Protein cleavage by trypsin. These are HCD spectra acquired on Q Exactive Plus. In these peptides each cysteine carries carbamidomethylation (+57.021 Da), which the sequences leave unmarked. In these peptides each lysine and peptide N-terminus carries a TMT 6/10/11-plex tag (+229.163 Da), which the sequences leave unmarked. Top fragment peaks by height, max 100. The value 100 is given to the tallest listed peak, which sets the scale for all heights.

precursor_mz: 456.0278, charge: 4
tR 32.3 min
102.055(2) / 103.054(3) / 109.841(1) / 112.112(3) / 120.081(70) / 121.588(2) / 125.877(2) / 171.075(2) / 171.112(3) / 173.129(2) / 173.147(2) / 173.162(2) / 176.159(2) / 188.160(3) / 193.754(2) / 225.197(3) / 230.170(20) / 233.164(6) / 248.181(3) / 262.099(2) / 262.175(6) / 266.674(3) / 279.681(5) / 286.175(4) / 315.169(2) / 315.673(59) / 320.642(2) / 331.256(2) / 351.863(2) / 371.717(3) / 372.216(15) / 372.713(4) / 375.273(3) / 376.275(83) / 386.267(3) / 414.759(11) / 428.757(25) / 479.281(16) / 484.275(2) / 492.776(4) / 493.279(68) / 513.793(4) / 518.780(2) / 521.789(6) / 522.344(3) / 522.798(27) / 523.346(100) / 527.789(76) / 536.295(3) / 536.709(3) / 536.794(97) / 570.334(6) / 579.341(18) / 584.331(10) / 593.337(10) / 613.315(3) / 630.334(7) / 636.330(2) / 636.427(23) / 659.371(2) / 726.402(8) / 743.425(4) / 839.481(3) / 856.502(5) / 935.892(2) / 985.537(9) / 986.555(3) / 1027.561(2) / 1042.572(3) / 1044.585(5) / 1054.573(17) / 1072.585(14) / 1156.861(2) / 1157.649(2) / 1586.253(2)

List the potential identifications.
{"REDILESILFK": "99%"}

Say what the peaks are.
y_1 376.275
y_2 523.346
y_2 2+ 262.175
y_3 636.427
b_1 386.267
b_3 630.334
b_3 2+ 315.673
b_4 743.425
b_4 2+ 372.216
b_5 856.502
b_5 2+ 428.757
b_6 985.537
b_6 2+ 493.279
b_7 1072.585
b_7 2+ 536.794
b_8 2+ 593.337
b_3-NH3 613.315
b_4-NH3 726.402
b_5-NH3 839.481
b_6-H2O 2+ 484.275
b_7-H2O 1054.573
b_7-H2O 2+ 527.789
b_8-H2O 2+ 584.331
a_7 1044.585
imm. E 102.055
imm. F 120.081
tag ion 230.170

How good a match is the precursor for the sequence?
The computed m/z is 456.0276; the error is therefore +0.4 ppm.

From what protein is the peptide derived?
Ataxin 2 (ATXN2, A0A8V1A9A2), residues 127 to 137.